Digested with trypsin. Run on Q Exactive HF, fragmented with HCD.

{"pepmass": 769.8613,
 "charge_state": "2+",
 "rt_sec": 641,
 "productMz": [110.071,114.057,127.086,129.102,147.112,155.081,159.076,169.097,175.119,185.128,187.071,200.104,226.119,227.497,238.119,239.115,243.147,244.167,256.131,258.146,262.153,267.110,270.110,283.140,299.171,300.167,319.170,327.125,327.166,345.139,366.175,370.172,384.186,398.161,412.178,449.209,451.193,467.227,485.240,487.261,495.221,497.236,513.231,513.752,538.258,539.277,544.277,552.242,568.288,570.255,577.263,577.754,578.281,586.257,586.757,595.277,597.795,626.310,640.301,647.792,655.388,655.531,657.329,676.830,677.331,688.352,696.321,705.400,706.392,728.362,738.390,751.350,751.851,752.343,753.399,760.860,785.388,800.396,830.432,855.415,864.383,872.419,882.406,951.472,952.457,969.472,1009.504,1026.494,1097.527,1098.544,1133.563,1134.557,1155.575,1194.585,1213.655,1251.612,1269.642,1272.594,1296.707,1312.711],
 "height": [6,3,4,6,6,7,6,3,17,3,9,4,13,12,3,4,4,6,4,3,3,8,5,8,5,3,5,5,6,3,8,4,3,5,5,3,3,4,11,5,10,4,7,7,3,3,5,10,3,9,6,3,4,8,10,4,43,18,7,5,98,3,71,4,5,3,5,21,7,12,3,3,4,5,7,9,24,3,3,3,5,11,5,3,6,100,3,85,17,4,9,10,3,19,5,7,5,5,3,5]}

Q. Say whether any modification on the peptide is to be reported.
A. Yes, namely oxidation on P12.

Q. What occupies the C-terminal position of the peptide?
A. Arginine (R)

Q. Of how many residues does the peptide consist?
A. Number of residues: 18.

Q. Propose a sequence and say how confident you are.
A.
- GETGPAGPSGAP[Oxidation]GPAGSR	90%

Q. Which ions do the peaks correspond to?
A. 175.119 y1; 262.153 y2; 319.170 y3; 487.261 y5; 544.277 y6; 657.329 y7; 728.362 y8; 785.388 y9; 872.419 y10; 969.472 y11; 485.240 y11++; 1026.494 y12; 513.752 y12++; 1097.527 y13; 1194.585 y14; 597.795 y14++; 1251.612 y15; 626.310 y15++; 676.830 y16++; 187.071 b2; 345.139 b4; 513.231 b6; 570.255 b7; 640.301 y7-NH3; 951.472 y11-H2O; 952.457 y11-NH3; 270.110 b3-H2O; 327.125 b4-H2O; 495.221 b6-H2O; 552.242 b7-H2O; 864.383 b11-H2O; 159.076 a2; 760.860 parent-H2O++; 127.086 GP-CO internal; 155.081 GP internal; 169.097 PA internal; 226.119 GPA internal; 238.119 TGP-H2O internal; 256.131 TGP internal; 283.140 GPAG internal; 327.166 TGPA internal; 467.227 PAGPSG internal; 677.331 y16++ 13C

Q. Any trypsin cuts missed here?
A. No.

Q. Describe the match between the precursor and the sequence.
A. The expected m/z is 769.8633, making the error -2.6 ppm.

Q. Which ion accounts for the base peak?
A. m/z 969.472, ion y11, the last 11 residues (PSGAPGPAGSR), charge 1+.

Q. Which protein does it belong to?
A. Collagen alpha-1(III) chain (COL3A1, P04258), residues 909 to 926.